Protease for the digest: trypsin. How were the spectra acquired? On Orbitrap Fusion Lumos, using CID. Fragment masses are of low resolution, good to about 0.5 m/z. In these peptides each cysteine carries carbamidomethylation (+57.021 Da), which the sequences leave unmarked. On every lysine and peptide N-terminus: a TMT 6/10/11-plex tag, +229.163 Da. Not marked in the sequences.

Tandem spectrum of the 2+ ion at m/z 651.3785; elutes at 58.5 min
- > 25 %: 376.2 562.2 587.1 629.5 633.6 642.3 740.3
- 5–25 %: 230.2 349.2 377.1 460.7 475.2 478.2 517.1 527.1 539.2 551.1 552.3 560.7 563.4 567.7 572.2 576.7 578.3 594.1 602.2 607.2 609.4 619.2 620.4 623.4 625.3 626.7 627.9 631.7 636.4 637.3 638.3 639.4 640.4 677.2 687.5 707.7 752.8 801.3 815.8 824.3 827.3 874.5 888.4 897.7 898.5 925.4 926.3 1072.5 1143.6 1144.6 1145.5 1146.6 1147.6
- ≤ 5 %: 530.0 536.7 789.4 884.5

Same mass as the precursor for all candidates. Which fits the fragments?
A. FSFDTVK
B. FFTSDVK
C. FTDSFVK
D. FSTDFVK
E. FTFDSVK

E

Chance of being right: 0.99
Fragment ions: 349.2 = a1; 376.2 = y1; 377.1 = b1; 475.2 = y2; 478.2 = b2; 562.2 = y3; 563.4 = y3 13C; 607.2 = b3-H2O; 625.3 = b3; 642.3 = parent-H2O 2+; 677.2 = y4; 740.3 = b4; 824.3 = y5; 827.3 = b5; 925.4 = y6